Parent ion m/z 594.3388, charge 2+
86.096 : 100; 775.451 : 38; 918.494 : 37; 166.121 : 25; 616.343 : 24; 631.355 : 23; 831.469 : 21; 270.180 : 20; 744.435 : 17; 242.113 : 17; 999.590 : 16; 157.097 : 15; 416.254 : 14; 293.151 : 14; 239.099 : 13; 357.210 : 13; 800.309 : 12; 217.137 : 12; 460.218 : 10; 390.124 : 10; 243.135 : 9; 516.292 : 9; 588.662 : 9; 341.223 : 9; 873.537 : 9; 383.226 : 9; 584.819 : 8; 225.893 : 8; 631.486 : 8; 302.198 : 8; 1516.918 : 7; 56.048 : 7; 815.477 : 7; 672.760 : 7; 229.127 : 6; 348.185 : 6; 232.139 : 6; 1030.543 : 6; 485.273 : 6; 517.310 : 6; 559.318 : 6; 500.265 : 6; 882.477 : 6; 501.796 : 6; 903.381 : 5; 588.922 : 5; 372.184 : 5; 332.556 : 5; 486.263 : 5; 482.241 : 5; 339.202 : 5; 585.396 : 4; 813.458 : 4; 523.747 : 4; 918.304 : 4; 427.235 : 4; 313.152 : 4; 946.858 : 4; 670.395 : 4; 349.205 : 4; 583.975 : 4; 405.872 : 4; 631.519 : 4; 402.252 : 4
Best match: [Carbamyl]-LISSLQTGIGR
How sure: very likely
Could also be: nothing close
Chemical formula: C50H90N16O17 | Mass error: -3.3 ppm | Explained intensity: 39% | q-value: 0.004 | Order not fixed by the main ion series: Q6-T7, G8-I9, G10-R11
Fragment matches: imm L/I (86.096), b(1) (157.097), y(2) (232.139), b(2) (270.180), b(3)-H2O (339.202), b(3) (357.210), y(4) (402.252), y(5)-NH3 (486.263), y(10)++ (516.292), y(6) (631.355), y(7) (744.435), y(8)-H2O (813.458), y(8) (831.469), y(9) (918.494)

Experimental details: Peptides were produced with trypsin as the protease. The spectra were recorded with CID fragmentation.